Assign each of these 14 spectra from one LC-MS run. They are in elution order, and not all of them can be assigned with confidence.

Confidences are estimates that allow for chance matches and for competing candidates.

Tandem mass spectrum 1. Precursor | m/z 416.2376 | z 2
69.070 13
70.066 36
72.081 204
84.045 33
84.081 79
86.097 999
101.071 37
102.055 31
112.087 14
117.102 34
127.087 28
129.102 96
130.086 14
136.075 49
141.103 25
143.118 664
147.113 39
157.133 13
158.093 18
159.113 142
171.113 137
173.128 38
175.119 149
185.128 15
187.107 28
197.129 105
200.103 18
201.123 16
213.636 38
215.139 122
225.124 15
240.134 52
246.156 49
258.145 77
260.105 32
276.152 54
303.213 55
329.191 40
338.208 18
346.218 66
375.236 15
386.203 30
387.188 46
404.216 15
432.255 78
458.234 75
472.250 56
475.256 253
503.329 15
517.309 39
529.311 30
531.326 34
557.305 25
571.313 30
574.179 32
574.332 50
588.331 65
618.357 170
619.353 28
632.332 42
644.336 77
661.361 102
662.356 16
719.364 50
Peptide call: GLSVEK[Carbamyl]R (good)
Modified residues: carbamylation on K6 | Mass error: -0.4 ppm | Bond coverage: 5 of 6
Peak identities: 72.08 is imm. V, 84.05 is imm. E-H2O, 86.10 is imm. L/I, 102.06 is imm. E, 112.09 is imm. R-NH3, 143.12 is a(2), 158.09 is y(1)-NH3, 159.11 is int(SV-CO), 171.11 is b(2), 173.13 is int(LS-CO), 175.12 is y(1), 187.11 is int(SV), 201.12 is int(LS), 240.13 is b(3)-H2O, 258.15 is b(3), 329.19 is y(2)-NH3, 346.22 is y(2), 458.23 is y(3)-NH3, 475.26 is y(3), 557.31 is y(4)-NH3, 574.33 is y(4), 644.34 is y(5)-NH3, 661.36 is y(5)

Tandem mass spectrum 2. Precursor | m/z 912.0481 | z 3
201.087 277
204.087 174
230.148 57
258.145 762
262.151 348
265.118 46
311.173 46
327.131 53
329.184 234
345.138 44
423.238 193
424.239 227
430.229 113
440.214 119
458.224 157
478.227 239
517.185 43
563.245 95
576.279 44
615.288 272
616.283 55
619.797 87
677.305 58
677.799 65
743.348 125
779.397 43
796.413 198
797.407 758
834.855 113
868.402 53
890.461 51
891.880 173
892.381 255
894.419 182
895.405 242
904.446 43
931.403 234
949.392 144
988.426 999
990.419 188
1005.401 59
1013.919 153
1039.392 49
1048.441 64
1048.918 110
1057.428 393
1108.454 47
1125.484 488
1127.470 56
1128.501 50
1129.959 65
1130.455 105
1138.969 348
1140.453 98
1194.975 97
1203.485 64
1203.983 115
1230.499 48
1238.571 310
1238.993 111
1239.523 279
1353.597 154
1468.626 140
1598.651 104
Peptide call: SGIAEYSEDNAEDDLHGGMQHSQ[Deamidated]SR (firm)
Modified residues: deamidation on Q23 | Mass error: +0.6 ppm | Bond coverage: 18 of 24
Peak identities: 201.09 is int(AE), 230.15 is a(3), 258.15 is b(3), 262.15 is y(2), 311.17 is b(4)-H2O, 329.18 is b(4), 430.23 is a(5), 440.21 is b(5)-H2O, 458.22 is b(5), 478.23 is y(4), 563.25 is y(10)(2+), 615.29 is y(5), 619.80 is y(11)(2+), 677.31 is y(12)(2+), 743.35 is y(6), 834.86 is y(15)(2+), 891.88 is y(16)(2+), 892.38 is y(16)(2+) M+1, 931.40 is y(8), 949.39 is y(17)(2+), 988.43 is y(9), 1005.40 is y(18)-NH3(2+), 1013.92 is y(18)(2+), 1048.92 is y(19)-NH3(2+), 1057.43 is y(19)(2+), 1108.45 is y(10)-NH3, 1125.48 is y(10), 1129.96 is y(20)-H2O(2+), 1130.46 is y(20)-NH3(2+), 1138.97 is y(20)(2+), 1194.98 is y(21)-NH3(2+), 1203.49 is y(21)(2+), 1203.98 is y(21)(2+) M+1, 1230.50 is y(22)-NH3(2+), 1238.57 is y(11), 1238.99 is y(22)(2+), 1353.60 is y(12), 1468.63 is y(13)

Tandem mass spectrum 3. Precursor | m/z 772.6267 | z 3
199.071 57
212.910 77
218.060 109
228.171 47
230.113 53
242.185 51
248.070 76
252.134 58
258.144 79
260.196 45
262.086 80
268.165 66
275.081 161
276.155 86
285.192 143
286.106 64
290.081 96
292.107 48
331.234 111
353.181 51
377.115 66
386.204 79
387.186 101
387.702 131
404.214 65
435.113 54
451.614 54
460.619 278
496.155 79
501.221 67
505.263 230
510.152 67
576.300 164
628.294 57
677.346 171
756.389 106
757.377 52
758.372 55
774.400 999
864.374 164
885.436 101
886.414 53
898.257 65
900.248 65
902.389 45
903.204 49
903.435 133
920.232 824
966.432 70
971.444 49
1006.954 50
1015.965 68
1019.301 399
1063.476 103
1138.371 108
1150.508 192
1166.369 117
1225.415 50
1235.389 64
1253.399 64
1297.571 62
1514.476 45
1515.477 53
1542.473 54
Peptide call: C[Carbamidomethyl]GGC[Carbamidomethyl]C[Carbamidomethyl]TSDVFSC[Carbamidomethyl]EPTATQEK with a sodium ion in place of a proton (+21.982 Da) (unlocalised) (good)
Peak identities: 218.06 is b(2), 230.11 is int(TQ), 248.07 is int(SC[Carbamidomethyl]), 258.14 is y(2)-H2O, 262.09 is int(C[Carbamidomethyl]T), 275.08 is b(3), 276.16 is y(2), 290.08 is int(C[Carbamidomethyl]E), 377.12 is int(SC[Carbamidomethyl]E), 386.20 is y(3)-H2O, 387.19 is y(3)-NH3, 387.70 is y(7)(2+), 404.21 is y(3), 435.11 is b(4), 505.26 is y(4), 576.30 is y(5), 628.29 is int(PTATQE), 677.35 is y(6), 756.39 is y(7)-H2O, 757.38 is y(7)-NH3, 774.40 is y(7), 885.44 is y(8)-H2O, 886.41 is y(8)-NH3, 903.44 is y(8), 920.23 is b(8), 1019.30 is b(9), 1063.48 is y(9), 1138.37 is a(10), 1150.51 is y(10), 1166.37 is b(10), 1235.39 is b(11)-H2O, 1253.40 is b(11), 1297.57 is y(11), 1514.48 is a(13), 1515.48 is a(13) M+1, 1542.47 is b(13)

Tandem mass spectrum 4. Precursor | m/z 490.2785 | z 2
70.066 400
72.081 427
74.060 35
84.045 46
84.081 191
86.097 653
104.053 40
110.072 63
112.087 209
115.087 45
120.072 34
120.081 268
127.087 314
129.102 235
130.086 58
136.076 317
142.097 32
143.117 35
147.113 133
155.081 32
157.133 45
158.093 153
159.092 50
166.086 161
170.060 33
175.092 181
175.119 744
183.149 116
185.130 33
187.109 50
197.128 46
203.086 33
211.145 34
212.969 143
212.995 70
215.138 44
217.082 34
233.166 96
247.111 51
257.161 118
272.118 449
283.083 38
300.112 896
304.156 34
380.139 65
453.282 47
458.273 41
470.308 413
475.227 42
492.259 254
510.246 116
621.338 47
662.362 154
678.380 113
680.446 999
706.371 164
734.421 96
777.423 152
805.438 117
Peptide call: C[Pyro-carbamidomethyl]RPLPVVR (fair)
Peak identities: 70.07 is imm. P, 72.08 is imm. V, 86.10 is imm. L/I, 112.09 is imm. R-NH3, 158.09 is y(1)-NH3, 175.12 is y(1), 183.15 is int(PL-CO), 197.13 is int(PV), 211.15 is int(PL), 257.16 is y(2)-NH3, 272.12 is a(2), 283.08 is b(2)-NH3, 300.11 is b(2), 304.16 is b(5)(2+), 380.14 is b(3)-NH3, 453.28 is y(4)-NH3, 470.31 is y(4), 510.25 is b(4), 678.38 is a(6), 680.45 is y(6), 706.37 is b(6), 805.44 is b(7)

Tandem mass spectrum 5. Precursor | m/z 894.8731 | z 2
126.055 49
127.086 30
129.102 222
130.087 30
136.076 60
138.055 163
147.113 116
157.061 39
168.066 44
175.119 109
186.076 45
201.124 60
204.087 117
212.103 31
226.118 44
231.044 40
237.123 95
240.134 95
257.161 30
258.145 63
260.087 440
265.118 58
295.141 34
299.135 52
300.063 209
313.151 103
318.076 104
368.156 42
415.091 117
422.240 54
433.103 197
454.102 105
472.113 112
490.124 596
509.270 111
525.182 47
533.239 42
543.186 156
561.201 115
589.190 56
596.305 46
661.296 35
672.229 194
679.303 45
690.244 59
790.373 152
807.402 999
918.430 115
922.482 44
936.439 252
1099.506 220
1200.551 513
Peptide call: C[Pyro-carbamidomethyl]SSDGVTYEPNSSFQK (fair)
Peak identities: 129.10 is y(1)-H2O, 130.09 is y(1)-NH3, 136.08 is imm. Y, 147.11 is y(1), 201.12 is int(VT), 212.10 is int(PN), 231.04 is b(2), 237.12 is int(TY-CO), 257.16 is y(2)-H2O, 258.15 is y(2)-NH3, 260.09 is int(SDG), 265.12 is int(TY), 299.14 is int(PNS), 300.06 is b(3)-H2O, 318.08 is b(3), 415.09 is b(4)-H2O, 422.24 is y(3), 433.10 is b(4), 472.11 is b(5)-H2O, 490.12 is b(5), 509.27 is y(4), 533.24 is int(PNSSF), 561.20 is a(6), 589.19 is b(6), 596.31 is y(5), 661.30 is int(PNSSFQ), 672.23 is b(7)-H2O, 690.24 is b(7), 790.37 is y(7)-NH3, 807.40 is y(7), 918.43 is y(8)-H2O, 936.44 is y(8), 1099.51 is y(9), 1200.55 is y(10)

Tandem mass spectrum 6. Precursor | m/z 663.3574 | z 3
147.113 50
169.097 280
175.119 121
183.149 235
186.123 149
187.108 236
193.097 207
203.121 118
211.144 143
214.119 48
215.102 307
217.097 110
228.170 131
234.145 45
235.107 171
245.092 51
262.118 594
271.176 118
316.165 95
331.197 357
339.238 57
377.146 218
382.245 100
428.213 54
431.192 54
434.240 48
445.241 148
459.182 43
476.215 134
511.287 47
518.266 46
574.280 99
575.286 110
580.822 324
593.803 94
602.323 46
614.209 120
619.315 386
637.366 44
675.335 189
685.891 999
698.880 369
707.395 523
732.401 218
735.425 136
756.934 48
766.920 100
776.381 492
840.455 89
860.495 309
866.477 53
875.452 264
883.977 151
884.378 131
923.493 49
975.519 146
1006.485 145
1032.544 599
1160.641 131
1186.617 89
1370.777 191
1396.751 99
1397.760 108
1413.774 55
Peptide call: unknown

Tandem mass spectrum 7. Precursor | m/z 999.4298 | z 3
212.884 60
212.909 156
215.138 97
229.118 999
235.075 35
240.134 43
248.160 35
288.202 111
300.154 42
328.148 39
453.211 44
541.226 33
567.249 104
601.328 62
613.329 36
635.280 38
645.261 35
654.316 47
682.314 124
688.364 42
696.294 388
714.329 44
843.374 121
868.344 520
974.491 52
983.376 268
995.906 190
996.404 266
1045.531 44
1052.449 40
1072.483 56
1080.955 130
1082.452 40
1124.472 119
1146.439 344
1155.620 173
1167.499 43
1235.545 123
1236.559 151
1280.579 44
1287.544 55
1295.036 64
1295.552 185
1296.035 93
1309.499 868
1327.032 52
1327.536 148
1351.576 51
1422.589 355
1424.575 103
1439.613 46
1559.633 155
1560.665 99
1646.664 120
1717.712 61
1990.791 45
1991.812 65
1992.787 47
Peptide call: VEIGGGSM[Oxidation]SGIGSEASHIYYDGDENYDR at M+2 (firm)
Modified residues: oxidation on M8 | Bond coverage: 17 of 27
Peak identities: 229.12 is b(2), 235.08 is int(SM[Oxidation]), 300.15 is int(EIG), 453.21 is y(3), 567.25 is y(4), 696.29 is y(5), 868.34 is y(7), 983.38 is y(8), 995.91 is y(17)(2+), 996.40 is y(17)(2+) M+1, 1052.45 is y(18)(2+), 1080.96 is y(19)(2+), 1124.47 is y(20)(2+), 1146.44 is y(9), 1295.04 is y(25)-CH4SO(2+), 1309.50 is y(10), 1327.03 is y(25)(2+), 1327.54 is y(25)(2+) M+1, 1422.59 is y(11), 1439.61 is y(27)-NH3(2+), 1559.63 is y(12), 1646.66 is y(13), 1717.71 is y(14), 1990.79 is y(17)

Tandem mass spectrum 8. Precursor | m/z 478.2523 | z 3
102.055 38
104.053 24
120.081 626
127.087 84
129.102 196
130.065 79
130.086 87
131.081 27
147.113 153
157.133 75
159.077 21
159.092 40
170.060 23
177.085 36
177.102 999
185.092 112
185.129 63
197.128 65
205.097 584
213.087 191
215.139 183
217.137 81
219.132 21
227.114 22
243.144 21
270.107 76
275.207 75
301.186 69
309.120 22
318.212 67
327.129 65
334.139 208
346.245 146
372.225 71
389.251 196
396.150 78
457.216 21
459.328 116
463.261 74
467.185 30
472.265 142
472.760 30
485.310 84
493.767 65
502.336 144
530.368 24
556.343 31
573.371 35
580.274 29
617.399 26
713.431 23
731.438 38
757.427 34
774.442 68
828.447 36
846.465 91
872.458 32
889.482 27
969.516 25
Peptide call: GFEIPDGGSALAK[Carbamyl]K (good)
Modified residues: carbamylation on K13 | Mass error: -0.5 ppm | Bond coverage: 10 of 13
Peak identities: 102.06 is imm. E, 120.08 is imm. F, 129.10 is y(1)-H2O, 130.09 is y(1)-NH3, 131.08 is int(SA-CO), 147.11 is y(1), 157.13 is int(AL-CO), 159.08 is int(SA), 177.10 is a(2), 185.09 is int(PD-CO), 185.13 is int(AL), 205.10 is b(2), 213.09 is int(PD), 243.14 is int(AK[Carbamyl]), 270.11 is int(PDG), 301.19 is y(2)-NH3, 318.21 is y(2), 327.13 is int(PDGG), 334.14 is b(3), 372.23 is y(3)-NH3, 389.25 is y(3), 485.31 is y(4)-NH3, 493.77 is y(10)(2+), 502.34 is y(4), 556.34 is y(5)-NH3, 573.37 is y(5), 757.43 is y(8)-NH3, 774.44 is y(8), 889.48 is y(9)

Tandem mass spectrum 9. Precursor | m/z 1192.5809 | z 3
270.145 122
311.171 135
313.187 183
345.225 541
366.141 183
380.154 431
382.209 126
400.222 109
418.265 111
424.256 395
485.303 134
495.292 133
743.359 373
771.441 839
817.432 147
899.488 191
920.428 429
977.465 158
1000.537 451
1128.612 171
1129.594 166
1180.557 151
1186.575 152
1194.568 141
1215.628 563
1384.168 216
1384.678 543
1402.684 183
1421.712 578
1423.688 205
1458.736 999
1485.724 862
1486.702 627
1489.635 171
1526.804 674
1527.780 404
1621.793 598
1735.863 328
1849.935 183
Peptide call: ALQGENGEFKHYDVHNLYGWSQTQPTLDAVR at M+2 (fair); alternatively ALQGEN[Deamidated]GEFKHYDVHNLYGWSQTQPTLDAVR at M+1 (speculative)
Peak identities under the best match: 313.19 is b(3), 345.23 is y(3), 771.44 is y(7), 899.49 is y(8), 920.43 is b(16)(2+), 1000.54 is y(9), 1128.61 is y(10), 1194.57 is b(11)-NH3, 1215.63 is y(11), 1384.68 is y(12)-NH3, 1458.74 is y(13), 1621.79 is y(14)

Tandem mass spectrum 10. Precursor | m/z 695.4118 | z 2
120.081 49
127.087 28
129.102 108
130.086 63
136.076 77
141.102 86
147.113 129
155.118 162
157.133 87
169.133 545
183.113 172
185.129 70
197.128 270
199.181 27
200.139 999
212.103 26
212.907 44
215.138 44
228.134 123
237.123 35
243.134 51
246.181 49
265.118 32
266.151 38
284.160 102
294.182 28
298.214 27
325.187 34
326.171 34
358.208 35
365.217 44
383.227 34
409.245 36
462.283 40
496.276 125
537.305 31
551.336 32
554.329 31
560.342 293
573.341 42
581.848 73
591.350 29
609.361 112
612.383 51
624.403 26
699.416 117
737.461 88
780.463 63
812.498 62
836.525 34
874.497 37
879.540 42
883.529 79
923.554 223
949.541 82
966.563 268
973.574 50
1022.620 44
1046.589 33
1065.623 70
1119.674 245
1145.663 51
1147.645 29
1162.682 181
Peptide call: none found

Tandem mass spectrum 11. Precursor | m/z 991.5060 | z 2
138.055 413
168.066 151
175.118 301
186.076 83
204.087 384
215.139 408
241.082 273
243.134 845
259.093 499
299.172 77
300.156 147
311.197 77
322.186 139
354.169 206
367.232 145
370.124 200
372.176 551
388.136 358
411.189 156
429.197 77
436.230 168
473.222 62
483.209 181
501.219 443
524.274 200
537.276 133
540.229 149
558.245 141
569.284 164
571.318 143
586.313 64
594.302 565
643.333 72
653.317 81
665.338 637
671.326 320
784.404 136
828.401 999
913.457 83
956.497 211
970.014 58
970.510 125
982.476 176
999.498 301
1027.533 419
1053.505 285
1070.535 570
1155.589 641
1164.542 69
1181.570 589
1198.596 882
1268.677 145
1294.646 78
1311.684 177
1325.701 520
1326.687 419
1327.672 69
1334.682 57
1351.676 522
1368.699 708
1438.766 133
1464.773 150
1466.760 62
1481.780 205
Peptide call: IEEELGIQAK[Carbamyl]YAGTNFR (good)
Modified residues: carbamylation on K10 | Mass error: +3.5 ppm | Bond coverage: 15 of 16
Peak identities: 175.12 is y(1), 215.14 is a(2), 241.08 is int(EE-H2O), 243.13 is b(2), 259.09 is int(EE), 299.17 is int(GIQ), 300.16 is int(ELG), 322.19 is y(2), 354.17 is b(3)-H2O, 370.12 is int(EEE-H2O), 372.18 is b(3), 388.14 is int(EEE), 429.20 is int(EELG), 436.23 is y(3), 473.22 is a(4), 483.21 is b(4)-H2O, 501.22 is b(4), 537.28 is y(4), 594.30 is y(5), 643.33 is a(6), 653.32 is b(6)-H2O, 665.34 is y(6), 671.33 is b(6), 784.40 is b(7), 828.40 is y(7), 982.48 is y(8)-NH3, 999.50 is y(8), 1053.51 is y(9)-NH3, 1070.54 is y(9), 1181.57 is y(10)-NH3, 1198.60 is y(10), 1294.65 is y(11)-NH3, 1311.68 is y(11), 1351.68 is y(12)-NH3, 1368.70 is y(12), 1464.77 is y(13)-NH3, 1481.78 is y(13)

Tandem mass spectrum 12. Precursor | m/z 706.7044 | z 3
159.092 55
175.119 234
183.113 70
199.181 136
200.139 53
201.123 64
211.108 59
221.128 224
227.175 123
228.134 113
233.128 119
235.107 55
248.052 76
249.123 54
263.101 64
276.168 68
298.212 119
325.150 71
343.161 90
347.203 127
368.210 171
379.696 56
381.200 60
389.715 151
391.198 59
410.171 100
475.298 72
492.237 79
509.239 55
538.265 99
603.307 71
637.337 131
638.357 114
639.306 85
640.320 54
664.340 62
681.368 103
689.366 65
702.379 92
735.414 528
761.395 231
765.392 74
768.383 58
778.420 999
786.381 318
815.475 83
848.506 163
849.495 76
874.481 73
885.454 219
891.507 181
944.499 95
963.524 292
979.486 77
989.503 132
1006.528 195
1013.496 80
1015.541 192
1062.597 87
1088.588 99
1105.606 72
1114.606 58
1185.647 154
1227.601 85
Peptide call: TFKDFFVQVDLPYK[Carbamyl]ATR (good)
Modified residues: carbamylation on K14 | Mass error: -1.5 ppm | Bond coverage: 13 of 16
Peak identities: 175.12 is y(1), 200.14 is int(VQ-CO), 221.13 is a(2), 228.13 is int(VQ), 235.11 is int(DF-CO), 249.12 is b(2), 263.10 is int(DF), 276.17 is y(2), 343.16 is int(QVD), 347.20 is y(3), 381.20 is y(6)-NH3(2+), 389.72 is y(6)(2+), 391.20 is int(FKD), 410.17 is int(DFF), 492.24 is b(4), 509.24 is int(DFFV), 538.27 is int(FKDF), 639.31 is b(5), 664.34 is y(5)-NH3, 681.37 is y(5), 761.40 is y(6)-NH3, 768.38 is b(6)-H2O, 778.42 is y(6), 786.38 is b(6), 874.48 is y(7)-NH3, 885.45 is b(7), 891.51 is y(7), 989.50 is y(8)-NH3, 1006.53 is y(8), 1013.50 is b(8), 1088.59 is y(9)-NH3, 1105.61 is y(9), 1227.60 is b(10)

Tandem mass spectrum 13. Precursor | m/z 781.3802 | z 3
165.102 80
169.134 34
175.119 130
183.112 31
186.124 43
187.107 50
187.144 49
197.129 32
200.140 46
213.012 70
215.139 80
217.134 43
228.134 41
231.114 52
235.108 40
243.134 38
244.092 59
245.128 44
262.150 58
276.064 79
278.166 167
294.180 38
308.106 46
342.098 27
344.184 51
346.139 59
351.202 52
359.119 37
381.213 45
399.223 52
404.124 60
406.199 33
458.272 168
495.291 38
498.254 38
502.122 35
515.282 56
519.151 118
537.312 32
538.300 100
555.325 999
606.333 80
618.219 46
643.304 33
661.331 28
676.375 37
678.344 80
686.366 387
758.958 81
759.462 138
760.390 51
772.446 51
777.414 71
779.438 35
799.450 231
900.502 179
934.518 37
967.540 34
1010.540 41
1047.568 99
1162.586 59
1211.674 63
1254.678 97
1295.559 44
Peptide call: [Carbamyl]-KTLEYVC[Carbamidomethyl]DQDFTLMPPVSR (tentative); alternatively K[Carbamyl]TLEYVC[Carbamidomethyl]DQDFTLMPPVSR (tentative)
Peak identities under the best match: 169.13 is int(PV-CO), 175.12 is y(1), 187.11 is int(VS), 187.14 is int(TL-CO), 197.13 is int(PV), 215.14 is int(TL), 243.13 is int(LE), 244.09 is int(DQ), 245.13 is y(2)-NH3, 262.15 is y(2), 276.06 is int(C[Carbamidomethyl]D), 278.17 is y(5)(2+), 294.18 is int(PPV), 344.18 is int(TLE), 359.12 is int(DQD), 381.21 is int(PPVS), 404.12 is int(C[Carbamidomethyl]DQ), 406.20 is int(LEY), 458.27 is y(4), 498.25 is b(4)-NH3, 515.28 is b(4), 519.15 is int(C[Carbamidomethyl]DQD), 537.31 is y(5)-H2O, 538.30 is y(5)-NH3, 555.33 is y(5), 678.34 is b(5), 686.37 is y(6), 760.39 is b(6)-NH3, 777.41 is b(6), 799.45 is y(7), 900.50 is y(8), 1047.57 is y(9), 1162.59 is y(10), 1295.56 is b(10)

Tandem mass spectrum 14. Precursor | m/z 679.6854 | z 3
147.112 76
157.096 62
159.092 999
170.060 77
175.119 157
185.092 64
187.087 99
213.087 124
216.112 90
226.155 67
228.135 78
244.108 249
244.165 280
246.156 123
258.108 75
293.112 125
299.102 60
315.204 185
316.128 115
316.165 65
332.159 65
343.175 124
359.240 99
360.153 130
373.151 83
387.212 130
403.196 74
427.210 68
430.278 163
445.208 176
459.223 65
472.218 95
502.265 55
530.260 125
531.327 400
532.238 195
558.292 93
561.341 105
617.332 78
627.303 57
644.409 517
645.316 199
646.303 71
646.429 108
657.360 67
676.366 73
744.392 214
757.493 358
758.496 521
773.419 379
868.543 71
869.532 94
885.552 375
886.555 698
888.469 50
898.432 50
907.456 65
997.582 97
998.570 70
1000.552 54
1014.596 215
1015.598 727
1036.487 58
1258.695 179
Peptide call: SPFAEIVYELNPDFVAPK at M+1 (firm)
Modified residues: none | Bond coverage: 14 of 17
Peak identities: 147.11 is y(1), 157.10 is a(2), 185.09 is b(2), 226.16 is y(2)-H2O, 244.17 is y(2), 315.20 is y(3), 316.17 is int(PFA), 332.16 is b(3), 360.15 is int(PDF), 387.21 is y(7)(2+), 403.20 is b(4), 445.21 is int(PFAE), 459.22 is int(PDFV), 530.26 is int(PDFVA), 532.24 is b(5), 558.29 is int(PFAEI), 561.34 is y(5), 617.33 is a(6), 645.32 is b(6), 657.36 is int(PFAEIV), 676.37 is y(6), 744.39 is b(7), 773.42 is y(7), 907.46 is b(8), 1000.55 is y(9), 1036.49 is b(9)

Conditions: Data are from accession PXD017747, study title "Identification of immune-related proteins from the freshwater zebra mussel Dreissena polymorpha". The sample originates from Dreissena polymorpha. Proteins were cut into peptides with trypsin. MS/MS acquired on Q Exactive HF.